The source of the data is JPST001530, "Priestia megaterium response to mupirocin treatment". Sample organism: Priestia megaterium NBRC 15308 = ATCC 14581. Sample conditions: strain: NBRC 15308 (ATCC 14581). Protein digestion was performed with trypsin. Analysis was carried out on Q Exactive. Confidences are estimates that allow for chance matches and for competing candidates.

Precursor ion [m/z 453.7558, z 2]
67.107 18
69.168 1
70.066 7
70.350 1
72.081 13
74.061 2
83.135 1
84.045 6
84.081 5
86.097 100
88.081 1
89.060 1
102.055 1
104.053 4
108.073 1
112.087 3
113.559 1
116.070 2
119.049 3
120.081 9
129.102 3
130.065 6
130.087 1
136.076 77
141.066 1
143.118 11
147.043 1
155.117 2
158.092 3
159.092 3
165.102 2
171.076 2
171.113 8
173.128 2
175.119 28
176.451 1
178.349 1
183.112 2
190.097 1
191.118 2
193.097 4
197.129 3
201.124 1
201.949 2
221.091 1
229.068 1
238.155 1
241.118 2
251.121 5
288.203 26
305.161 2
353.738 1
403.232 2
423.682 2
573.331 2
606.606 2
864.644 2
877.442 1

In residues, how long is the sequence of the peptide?
Residue count: 8.

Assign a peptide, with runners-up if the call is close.
LGYGIDIR (0.95)

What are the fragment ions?
mz,ion
86.097,Imm-L/I
112.087,Imm-R-NH3
136.076,Imm-Y
143.118,a2
158.092,y1-NH3
171.113,b2
175.119,y1
193.097,int. GY-CO
221.091,int. GY
288.203,y2
403.232,y3
573.331,y5

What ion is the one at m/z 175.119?
The ion y1 accounts for m/z 175.119: the last residue (R), charge 1+.

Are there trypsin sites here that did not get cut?
None present.

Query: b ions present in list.
b2.